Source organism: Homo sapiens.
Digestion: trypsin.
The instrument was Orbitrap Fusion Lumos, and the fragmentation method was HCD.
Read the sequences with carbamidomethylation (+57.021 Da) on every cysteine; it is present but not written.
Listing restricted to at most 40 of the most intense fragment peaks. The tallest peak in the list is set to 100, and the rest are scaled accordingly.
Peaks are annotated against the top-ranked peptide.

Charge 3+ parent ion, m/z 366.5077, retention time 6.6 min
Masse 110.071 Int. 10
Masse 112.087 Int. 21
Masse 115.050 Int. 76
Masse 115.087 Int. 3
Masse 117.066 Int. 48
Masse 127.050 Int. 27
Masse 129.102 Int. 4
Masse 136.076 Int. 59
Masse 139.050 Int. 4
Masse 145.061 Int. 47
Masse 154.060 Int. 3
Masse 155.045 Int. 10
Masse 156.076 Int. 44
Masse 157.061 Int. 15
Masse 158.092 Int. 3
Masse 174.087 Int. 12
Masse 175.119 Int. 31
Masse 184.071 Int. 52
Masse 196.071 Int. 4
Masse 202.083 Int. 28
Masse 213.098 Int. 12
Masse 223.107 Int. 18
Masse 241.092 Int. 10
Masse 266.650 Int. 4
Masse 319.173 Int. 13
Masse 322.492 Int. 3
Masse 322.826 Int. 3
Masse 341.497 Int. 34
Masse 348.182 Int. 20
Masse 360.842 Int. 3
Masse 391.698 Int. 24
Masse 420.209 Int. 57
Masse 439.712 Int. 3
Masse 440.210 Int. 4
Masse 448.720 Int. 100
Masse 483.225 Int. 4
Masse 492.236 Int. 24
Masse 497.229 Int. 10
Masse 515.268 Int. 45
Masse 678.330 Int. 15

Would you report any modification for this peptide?
No, there is none to report.

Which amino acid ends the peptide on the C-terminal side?
Residue: arginine (R).

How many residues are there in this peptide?
Residues: 12.

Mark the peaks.
y1 = 175.119; y3 = 319.173; y5^2 = 266.650; y6^2 = 348.182; y7^2 = 391.698; y8^2 = 420.209; y9^2 = 448.720; y10^2 = 492.236; b2 = 115.050; b3 = 202.083; y1-NH3 = 158.092; y5-NH3 = 515.268; y6-NH3 = 678.330; y9-H2O^2 = 439.712; y9-NH3^2 = 440.210; b3-H2O = 184.071; b4-H2O = 241.092; a3 = 174.087; GS-CO internal = 117.066; GS-H2O internal = 127.050; GS internal = 145.061; immonium R-NH3 = 112.087; immonium Y = 136.076

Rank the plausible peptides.
- GGSGGSYGRGSR [0.99]